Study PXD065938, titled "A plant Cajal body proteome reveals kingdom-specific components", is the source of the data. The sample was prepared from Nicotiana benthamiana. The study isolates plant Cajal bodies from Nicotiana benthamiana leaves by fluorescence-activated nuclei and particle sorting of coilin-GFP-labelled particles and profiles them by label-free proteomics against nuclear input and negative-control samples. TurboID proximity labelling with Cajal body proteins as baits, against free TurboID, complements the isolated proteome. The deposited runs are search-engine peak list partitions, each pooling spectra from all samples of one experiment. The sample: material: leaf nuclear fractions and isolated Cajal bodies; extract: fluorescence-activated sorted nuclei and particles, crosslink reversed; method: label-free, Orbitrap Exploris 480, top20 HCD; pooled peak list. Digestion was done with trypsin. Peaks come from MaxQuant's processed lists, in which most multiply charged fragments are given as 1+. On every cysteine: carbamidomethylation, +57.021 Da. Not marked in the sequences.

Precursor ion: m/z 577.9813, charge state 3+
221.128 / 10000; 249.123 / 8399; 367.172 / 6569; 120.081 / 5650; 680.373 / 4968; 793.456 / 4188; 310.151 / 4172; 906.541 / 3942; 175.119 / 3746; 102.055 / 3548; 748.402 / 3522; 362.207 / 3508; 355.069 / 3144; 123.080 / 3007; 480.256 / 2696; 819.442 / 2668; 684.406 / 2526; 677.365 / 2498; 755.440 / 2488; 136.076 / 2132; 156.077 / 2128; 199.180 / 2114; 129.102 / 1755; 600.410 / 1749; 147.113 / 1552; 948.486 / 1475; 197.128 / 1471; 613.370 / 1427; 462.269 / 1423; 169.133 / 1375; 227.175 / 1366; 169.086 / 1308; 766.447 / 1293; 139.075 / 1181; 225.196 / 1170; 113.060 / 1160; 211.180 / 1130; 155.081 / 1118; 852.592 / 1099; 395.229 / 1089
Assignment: QAVLLSATEAAEM(ox)ILR
Assignment confidence: highly likely, 90%
Theoretical neutral mass: 1730.9237 Da | Error: -0.9 ppm | Backbone bonds with an ion: 5 of 15 | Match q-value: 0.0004 | Measured neutral mass: 1730.922 Da
Assignments: 175.119 -> y1, 102.055 -> E immonium, 748.402 -> y6, 819.442 -> y7, 684.406 -> y6-64, 677.365 -> y5, 755.440 -> y7-64, 948.486 -> y8, 613.370 -> y5-64, 766.447 -> b8-18, 395.229 -> b4-17